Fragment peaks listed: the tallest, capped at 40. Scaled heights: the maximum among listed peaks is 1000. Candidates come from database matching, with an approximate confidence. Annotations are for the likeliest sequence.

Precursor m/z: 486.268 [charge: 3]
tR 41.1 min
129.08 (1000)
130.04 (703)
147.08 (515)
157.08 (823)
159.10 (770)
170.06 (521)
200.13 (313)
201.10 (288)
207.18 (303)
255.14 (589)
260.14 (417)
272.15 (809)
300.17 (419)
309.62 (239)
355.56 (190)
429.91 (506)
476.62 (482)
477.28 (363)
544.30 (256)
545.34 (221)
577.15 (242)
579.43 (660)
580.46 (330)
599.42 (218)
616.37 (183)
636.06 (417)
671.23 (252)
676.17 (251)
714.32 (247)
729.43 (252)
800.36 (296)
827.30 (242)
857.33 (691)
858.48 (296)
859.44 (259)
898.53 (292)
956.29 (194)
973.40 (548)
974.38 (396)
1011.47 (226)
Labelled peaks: 147.08 is y1 +K, 260.14 is y2 +I, 429.91 is y8++, 973.40 is y9 +D, 544.30 is y10++ +I, 579.43 is y11++ +A, 636.06 is y12++ +L, 300.17 is b2 +WL, 1011.47 is b9, 129.08 is y1-H2O, 272.15 is a2, 599.42 is b11++ or b5, 159.10 is W immonium, 974.38 is y9 13C
Best match: WLAIDANARGEIK
Assignment confidence: confident
Could also be: none close
PTMs: none
Molecular formula: C65H105N19O19
Cleavages seen: 8 of 12
Order taken from the database: A6-R9, G10-E11

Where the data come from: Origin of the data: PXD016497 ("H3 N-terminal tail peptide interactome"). Species of origin: Xenopus laevis. Recorded for this sample: material: egg extract; extract: biotinylated H3.3 N-terminal tail peptide pull-down, streptavidin beads. For digestion, trypsin was used. Instrument used: Orbitrap Fusion. Fragmentation used: HCD. Fragments were measured at unit resolution, so match them within 0.5 m/z.